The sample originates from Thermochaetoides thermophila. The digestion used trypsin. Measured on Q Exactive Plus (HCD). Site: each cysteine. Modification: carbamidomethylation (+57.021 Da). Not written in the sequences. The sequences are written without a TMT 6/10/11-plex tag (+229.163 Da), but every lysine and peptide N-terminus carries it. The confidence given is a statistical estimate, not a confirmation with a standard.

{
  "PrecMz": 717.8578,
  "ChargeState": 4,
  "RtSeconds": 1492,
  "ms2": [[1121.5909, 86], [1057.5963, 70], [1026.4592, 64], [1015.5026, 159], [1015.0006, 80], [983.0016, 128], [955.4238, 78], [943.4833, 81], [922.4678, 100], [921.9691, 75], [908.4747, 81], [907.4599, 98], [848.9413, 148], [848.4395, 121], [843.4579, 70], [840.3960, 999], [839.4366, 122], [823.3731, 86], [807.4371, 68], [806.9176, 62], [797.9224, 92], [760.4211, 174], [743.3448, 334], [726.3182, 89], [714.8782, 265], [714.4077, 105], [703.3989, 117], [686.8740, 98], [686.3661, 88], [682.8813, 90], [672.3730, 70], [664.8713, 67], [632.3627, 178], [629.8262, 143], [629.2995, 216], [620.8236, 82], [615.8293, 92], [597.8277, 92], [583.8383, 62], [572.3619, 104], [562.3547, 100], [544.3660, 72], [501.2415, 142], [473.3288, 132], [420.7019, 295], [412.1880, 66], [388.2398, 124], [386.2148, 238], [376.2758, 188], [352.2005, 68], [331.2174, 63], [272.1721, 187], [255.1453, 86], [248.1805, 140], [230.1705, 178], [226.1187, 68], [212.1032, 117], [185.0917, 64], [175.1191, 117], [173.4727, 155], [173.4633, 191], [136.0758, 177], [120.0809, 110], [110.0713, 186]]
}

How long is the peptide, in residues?
Its length is 25 residues.

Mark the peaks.
175.12 y1; 272.17 y2; 386.21 y3; 501.24 y4; 629.30 y5; 743.34 y6; 840.40 y7; 420.70 y7^2+; 955.42 y8; 1026.46 y9; 331.22 b1; 388.24 b2; 632.36 b4; 703.40 b5; 760.42 b6; 907.46 b7; 1121.59 b9; 629.83 b10^2+; 686.37 b11^2+; 714.88 b12^2+; 806.92 b14^2+; 921.97 b16^2+; 1015.00 b18^2+; 255.15 y2-17; 726.32 y6-17; 823.37 y7-17; 412.19 y7-17^2+; 843.46 b7-64; 620.82 b10-18^2+; 797.92 b14-18^2+; 848.44 b15-18^2+; 185.09 int(PS); 212.10 int(PN); 352.20 int(ITH); 110.07 imm(H); 120.08 imm(F); 230.17 intact tag; 686.87 b11^2+ 13C; 848.94 b15-18^2+ 13C; 922.47 b16^2+ 13C; 1015.50 b18^2+ 13C

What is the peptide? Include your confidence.
TGPFAGM[+15.9949]ITHLGPSTEADPNQDNPR, probability 0.90

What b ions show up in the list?
b1, b2, b4, b5, b6, b7, b9, b10, b11, b12, b14, b16 and b18.